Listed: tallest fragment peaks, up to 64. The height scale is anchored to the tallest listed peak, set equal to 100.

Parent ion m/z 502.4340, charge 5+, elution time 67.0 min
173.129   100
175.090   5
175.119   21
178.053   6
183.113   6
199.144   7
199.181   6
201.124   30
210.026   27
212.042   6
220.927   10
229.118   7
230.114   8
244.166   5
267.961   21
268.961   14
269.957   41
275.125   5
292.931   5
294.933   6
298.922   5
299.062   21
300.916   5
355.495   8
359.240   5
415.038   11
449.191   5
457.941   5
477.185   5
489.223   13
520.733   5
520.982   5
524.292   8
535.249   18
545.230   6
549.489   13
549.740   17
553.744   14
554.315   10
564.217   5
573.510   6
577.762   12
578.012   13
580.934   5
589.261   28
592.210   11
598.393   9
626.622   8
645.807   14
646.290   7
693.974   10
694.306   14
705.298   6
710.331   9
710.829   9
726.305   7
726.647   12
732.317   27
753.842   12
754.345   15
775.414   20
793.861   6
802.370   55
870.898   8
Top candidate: SLLDSDHHPSEIAESHRFC(cam)DR, 0.99
Molecular formula: C104H158N34O37S; Mass error: +3.5 ppm; Explained intensity: 53%; Bonds covered: 13 of 20; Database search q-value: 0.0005; Protein match: Histidine ammonia-lyase (HAL, P42357)
Ion assignments:
175.119 → y(1)+ +R
489.223 → y(7)++
553.744 → y(8)++ +E
589.261 → y(9)++ +A
645.807 → y(10)++ +I
710.331 → y(11)++ +E
753.842 → y(12)++ +S
802.370 → y(13)++ +P
535.249 → y(13)+++
870.898 → y(14)++ +H
580.934 → y(14)+++
626.622 → y(15)+++ +H
693.974 → y(17)+++ +SD
732.317 → y(18)+++ +D
201.124 → b(2)+ +SL
545.230 → y(8)-NH3++
793.861 → y(13)-NH3++
183.113 → b(2)-H2O+
173.129 → a(2)+
229.118 → internal LD
275.125 → internal HH
477.185 → internal SDHH
694.306 → y(17)+++ isotope
710.829 → y(11)++ isotope
754.345 → y(12)++ isotope

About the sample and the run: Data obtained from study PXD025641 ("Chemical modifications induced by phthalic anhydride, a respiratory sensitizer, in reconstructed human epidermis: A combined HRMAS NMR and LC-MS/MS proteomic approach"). The sample comes from Homo sapiens. Sample details: material: reconstructed human epidermis. Enzyme used for proteolysis: trypsin. What were the spectra measured on? Q Exactive HF.